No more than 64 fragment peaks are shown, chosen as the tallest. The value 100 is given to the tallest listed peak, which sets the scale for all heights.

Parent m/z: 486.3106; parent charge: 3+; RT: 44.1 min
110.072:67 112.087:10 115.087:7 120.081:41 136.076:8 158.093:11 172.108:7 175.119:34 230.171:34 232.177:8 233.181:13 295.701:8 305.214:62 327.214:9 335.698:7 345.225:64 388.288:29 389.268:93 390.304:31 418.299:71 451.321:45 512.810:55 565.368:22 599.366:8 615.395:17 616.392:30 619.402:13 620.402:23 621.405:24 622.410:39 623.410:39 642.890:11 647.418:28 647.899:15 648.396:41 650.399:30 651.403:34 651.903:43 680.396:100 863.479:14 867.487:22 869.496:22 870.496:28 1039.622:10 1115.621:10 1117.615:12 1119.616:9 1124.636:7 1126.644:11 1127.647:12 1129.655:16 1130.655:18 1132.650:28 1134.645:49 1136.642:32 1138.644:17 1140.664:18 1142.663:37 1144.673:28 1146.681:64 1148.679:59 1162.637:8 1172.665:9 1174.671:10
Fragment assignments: b3 (680.40) | y4 2+ (389.27) | b1 (418.30) | tag ion (305.21) | y1 (451.32) | immonium F (120.08) | a1 (390.30) | y3-NH3 (647.42) | b2 (565.37) | immonium R-NH3 (112.09) | y6 (1039.62) | LGR internal (327.21) | y2-NH3 2+ (295.70)
Proposed sequence: [TMTpro]-IFDLGRK[TMTpro] (favoured)

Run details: The material is from Mus musculus. The study examines how protein solubility changes in mouse liver with age, profiling soluble and insoluble (insolubilome) protein fractions. Liver tissue fractions from mice of different ages were TMT 18-plex labelled, pooled and fractionated, so each run holds all conditions. Sample details: run type: fraction series; material: liver; fraction: 15. The enzyme used for digestion was trypsin. Instrument and fragmentation method: Orbitrap Exploris 480, HCD.